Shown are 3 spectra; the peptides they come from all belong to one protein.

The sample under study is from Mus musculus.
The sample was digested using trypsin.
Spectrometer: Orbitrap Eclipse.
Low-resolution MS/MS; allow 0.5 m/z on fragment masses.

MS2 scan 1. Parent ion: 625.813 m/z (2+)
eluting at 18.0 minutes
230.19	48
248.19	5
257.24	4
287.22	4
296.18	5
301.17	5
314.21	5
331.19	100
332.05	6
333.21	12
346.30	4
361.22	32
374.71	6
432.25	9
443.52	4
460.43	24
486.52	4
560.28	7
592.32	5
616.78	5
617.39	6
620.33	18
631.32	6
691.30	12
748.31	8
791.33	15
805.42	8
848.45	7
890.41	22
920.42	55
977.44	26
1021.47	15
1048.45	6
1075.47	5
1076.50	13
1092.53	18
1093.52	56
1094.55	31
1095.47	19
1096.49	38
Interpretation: [TMT6plex]-MVC[Carbamidomethyl]AGGDGVR
Probability: 99%
Other candidates: n/a
Peak labels:
- 257.24: y2-17
- 314.21: y3-17
- 331.19: y3
- 333.21: a1
- 361.22: b1
- 432.25: a2
- 460.43: b2
- 560.28: y6
- 592.32: a3
- 616.78: parent-18^2+
- 620.33: b3
- 631.32: y7
- 691.30: b4
- 748.31: b5
- 791.33: y8
- 805.42: b6
- 890.41: y9
- 920.42: b7
- 977.44: b8
- 1048.45: a9
- 1076.50: b9

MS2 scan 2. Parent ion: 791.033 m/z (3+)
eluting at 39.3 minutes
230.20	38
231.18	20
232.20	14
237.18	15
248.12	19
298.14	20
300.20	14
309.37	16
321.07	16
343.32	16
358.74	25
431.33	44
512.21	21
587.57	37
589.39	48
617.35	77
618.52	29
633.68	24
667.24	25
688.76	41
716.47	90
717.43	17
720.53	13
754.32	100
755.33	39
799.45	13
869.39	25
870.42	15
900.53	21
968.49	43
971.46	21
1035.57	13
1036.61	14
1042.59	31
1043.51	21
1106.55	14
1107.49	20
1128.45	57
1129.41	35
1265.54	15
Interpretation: [TMT6plex]-SNWVM[Oxidation]TAAHC[Carbamidomethyl]VDSPMTYR
Probability: 99%
Other candidates: n/a
Peak labels:
- 309.37: b3^2+
- 321.07: y2-17
- 358.74: b4^2+
- 431.33: b2
- 589.39: a3
- 617.35: b3
- 618.52: b3 isotope
- 633.68: y10^2+
- 667.24: y5
- 716.47: b4
- 717.43: b4 isotope
- 754.32: y6
- 755.33: y6 isotope
- 869.39: y7
- 870.42: y7 isotope
- 968.49: y8
- 1035.57: b7
- 1106.55: b8
- 1128.45: y9
- 1129.41: y9 isotope
- 1265.54: y10

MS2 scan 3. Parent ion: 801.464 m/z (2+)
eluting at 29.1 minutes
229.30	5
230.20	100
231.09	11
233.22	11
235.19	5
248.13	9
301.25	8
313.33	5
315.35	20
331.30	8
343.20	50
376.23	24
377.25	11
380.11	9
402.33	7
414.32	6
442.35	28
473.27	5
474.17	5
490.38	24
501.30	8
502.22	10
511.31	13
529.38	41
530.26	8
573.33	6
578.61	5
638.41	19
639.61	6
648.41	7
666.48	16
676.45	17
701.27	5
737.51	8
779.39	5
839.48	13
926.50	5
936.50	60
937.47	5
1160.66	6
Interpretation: [TMT6plex]-IVSHPYWNK[TMT6plex]
Probability: 99%
Other candidates: n/a
Peak labels:
- 315.35: a1
- 343.20: b1
- 376.23: y1
- 414.32: a2
- 442.35: b2
- 473.27: y2-17
- 490.38: y2
- 501.30: a3
- 511.31: b3-18
- 529.38: b3
- 530.26: b3 isotope
- 638.41: a4
- 648.41: b4-18
- 666.48: b4
- 676.45: y3
- 839.48: y4
- 926.50: b6
- 936.50: y5
- 937.47: y5 isotope
- 1160.66: y7

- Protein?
  Chymotrypsin-like elastase family member 1 (Cela1, Q91X79).

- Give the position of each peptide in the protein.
  SNWVMTAAHCVDSPMTYR (63-80), IVSHPYWNK (103-111), MVCAGGDGVR (198-207).

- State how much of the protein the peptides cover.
  Coverage 14% (37/266 residues).